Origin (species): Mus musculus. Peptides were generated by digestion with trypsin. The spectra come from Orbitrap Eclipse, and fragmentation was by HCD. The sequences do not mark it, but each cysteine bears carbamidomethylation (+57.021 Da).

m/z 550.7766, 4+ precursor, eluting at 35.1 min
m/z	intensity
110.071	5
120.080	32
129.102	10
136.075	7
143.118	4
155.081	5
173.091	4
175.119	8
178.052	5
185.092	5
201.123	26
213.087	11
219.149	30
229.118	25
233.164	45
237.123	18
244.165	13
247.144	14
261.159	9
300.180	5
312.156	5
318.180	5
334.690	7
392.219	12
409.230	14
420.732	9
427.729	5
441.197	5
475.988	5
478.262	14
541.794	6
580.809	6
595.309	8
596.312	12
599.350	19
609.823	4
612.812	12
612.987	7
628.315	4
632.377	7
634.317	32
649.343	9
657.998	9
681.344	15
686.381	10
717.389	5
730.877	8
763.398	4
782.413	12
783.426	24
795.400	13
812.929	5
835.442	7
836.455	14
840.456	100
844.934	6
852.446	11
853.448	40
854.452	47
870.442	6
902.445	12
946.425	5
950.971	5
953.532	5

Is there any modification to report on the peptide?
Modified: yes (oxidation on M17).

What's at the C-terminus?
K, that is, lysine.

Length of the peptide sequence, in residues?
Peptide length = 19 residues.

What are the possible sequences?
1. VEAPDVEVHGPDWHLKM(+15.99)PK - 0.99

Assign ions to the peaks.
imm. H	110.071
y1-H2O+	129.102
a2+	201.123
b2+	229.118
y2+	244.165
internal PDV	312.156
internal PDVE	441.197
y16++++	475.988
y7++	478.262
y10++	612.812
y5+	632.377
y16+++	634.317
y11-CH4SO++	649.343
y17+++	657.998
y11++	681.344
y12++	730.877
y13-CH4SO++	763.398
y13++	795.400
y14-CH4SO++	812.929
y14++	844.934
y15-CH4SO++	870.442
y15++	902.445
y16++	950.971
Probable second peptide in the scan: FIGPSPEVVR (2+), giving y1+ 175.119, b2+ 261.159, b3+ 318.180, y5+ 599.350, y6+ 686.381, y8+ 840.456